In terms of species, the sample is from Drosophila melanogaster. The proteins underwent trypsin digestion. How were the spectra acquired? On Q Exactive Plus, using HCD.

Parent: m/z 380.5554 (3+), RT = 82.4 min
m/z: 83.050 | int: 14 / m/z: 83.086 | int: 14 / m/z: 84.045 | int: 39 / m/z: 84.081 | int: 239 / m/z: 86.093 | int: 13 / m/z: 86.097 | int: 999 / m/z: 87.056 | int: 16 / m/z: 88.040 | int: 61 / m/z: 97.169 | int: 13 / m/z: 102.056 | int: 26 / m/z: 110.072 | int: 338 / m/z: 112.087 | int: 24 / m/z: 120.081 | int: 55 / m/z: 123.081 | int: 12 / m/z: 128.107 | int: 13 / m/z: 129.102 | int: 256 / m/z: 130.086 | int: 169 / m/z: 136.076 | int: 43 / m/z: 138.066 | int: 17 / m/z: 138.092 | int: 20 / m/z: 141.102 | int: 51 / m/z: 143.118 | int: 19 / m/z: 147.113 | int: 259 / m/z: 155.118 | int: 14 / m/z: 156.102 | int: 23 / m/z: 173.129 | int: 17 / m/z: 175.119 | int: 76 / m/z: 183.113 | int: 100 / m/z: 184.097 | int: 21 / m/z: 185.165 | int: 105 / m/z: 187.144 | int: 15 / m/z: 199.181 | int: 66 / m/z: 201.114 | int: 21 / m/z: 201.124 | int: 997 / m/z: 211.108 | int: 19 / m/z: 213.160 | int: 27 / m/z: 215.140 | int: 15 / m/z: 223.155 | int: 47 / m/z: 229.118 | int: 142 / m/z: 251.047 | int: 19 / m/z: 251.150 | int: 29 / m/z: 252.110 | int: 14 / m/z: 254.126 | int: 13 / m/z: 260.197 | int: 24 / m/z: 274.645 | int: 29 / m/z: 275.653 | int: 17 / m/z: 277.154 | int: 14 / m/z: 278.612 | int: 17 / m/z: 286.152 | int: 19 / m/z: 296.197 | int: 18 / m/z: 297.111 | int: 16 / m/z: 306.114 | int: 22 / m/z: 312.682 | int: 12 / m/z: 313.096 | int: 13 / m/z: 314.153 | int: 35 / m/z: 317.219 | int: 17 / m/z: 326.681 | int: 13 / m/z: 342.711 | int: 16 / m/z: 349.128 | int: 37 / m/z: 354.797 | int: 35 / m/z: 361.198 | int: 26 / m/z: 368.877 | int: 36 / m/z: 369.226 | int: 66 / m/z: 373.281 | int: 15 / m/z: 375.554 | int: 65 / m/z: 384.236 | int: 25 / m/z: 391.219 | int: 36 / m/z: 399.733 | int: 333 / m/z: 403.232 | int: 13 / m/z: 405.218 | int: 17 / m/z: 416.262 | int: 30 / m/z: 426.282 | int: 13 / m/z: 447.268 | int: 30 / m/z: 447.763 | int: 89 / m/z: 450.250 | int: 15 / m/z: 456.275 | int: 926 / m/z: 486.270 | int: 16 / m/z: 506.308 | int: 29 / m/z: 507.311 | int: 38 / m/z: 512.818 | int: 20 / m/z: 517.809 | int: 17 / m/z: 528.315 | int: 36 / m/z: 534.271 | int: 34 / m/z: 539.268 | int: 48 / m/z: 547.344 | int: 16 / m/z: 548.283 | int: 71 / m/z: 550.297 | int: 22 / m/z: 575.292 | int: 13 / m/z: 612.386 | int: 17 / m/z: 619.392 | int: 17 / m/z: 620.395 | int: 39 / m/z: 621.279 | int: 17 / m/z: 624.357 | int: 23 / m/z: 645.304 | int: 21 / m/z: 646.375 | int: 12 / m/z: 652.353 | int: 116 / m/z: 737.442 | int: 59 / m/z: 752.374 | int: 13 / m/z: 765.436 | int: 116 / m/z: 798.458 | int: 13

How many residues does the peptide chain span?
The peptide is 10 residues long.

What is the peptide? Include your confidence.
  DLLNRPNGLK, 99%

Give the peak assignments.
147.11,y_1
260.20,y_2
317.22,y_3
528.32,y_5
342.71,y_6++
798.46,y_7
399.73,y_7++
456.28,y_8++
512.82,y_9++
229.12,b_2
129.10,y_1-H2O
130.09,y_1-NH3
391.22,y_7-NH3++
447.76,y_8-NH3++
211.11,b_2-H2O
88.04,a_1
201.12,a_2
384.24,int(LNR)
84.08,immonium K-NH3
86.10,immonium L/I
87.06,immonium N
112.09,immonium R-NH3

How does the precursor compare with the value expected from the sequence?
The error is -1.3 ppm relative to the theoretical m/z of 380.5559.

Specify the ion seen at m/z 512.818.
m/z 512.818 is y_9++: the last 9 residues (LLNRPNGLK), charge 2+.